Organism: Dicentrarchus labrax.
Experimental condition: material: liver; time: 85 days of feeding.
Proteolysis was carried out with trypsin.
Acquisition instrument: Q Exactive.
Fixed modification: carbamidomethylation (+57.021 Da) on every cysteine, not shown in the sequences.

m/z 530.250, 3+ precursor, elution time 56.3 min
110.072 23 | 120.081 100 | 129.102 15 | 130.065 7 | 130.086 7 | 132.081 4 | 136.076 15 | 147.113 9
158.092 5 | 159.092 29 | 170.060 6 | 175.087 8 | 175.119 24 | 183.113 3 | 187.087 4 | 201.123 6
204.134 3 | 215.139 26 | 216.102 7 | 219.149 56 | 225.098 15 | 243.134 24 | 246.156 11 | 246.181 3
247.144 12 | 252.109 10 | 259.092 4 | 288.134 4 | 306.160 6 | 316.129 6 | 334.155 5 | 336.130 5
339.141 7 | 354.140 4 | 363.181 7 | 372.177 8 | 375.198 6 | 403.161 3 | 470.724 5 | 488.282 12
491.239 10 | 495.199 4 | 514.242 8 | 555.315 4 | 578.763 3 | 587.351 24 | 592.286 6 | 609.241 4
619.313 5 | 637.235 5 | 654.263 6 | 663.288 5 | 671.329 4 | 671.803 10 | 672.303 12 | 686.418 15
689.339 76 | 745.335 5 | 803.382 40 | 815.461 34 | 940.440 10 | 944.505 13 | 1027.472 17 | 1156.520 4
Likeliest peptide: VFWESHNPTQGMR - confident
Mods: none; Molecular formula: C70H101N21O20S; Calculated monoisotopic mass: 1587.7252 Da; Share of listed intensity explained: 64%; Backbone bonds with an ion: 12 of 12; From protein: Mitochondrial peptide methionine sulfoxide reductase (msraa, A0A8P4KIS9); Residues the ladder does not order: none
Fragment ions:
m/z 175.119: y1 +R
m/z 306.160: y2 +M
m/z 363.181: y3 +G
m/z 491.239: y4 +Q
m/z 592.286: y5 +T
m/z 689.339: y6 +P
m/z 803.382: y7 +N
m/z 940.440: y8 +H
m/z 470.724: y8(2+)
m/z 1027.472: y9 +S
m/z 514.242: y9(2+)
m/z 1156.520: y10 +E
m/z 578.763: y10(2+)
m/z 671.803: y11(2+) +W
m/z 745.335: y12(2+) +F
m/z 247.144: b2 +VF
m/z 158.092: y1-NH3
m/z 288.134: y5-NH3(2+)
m/z 671.329: y6-H2O
m/z 663.288: y11-NH3(2+)
m/z 219.149: a2
m/z 225.098: internal SH
m/z 252.109: internal HN
m/z 316.129: internal WE
m/z 334.155: internal FW
m/z 336.130: internal ESH-H2O
m/z 339.141: internal SHN
m/z 354.140: internal ESH
m/z 403.161: internal WES
m/z 110.072: imm H
m/z 120.081: imm F
m/z 159.092: imm W
m/z 672.303: y11(2+) 13C
Likely interfering peptide: IEEVVLEAR/2 at m/z 529.30, with b2 243.134, y2 246.156, b3 372.177, y3 375.198, y4 488.282, y5 587.351, y6 686.418, y7 815.461, y8 944.505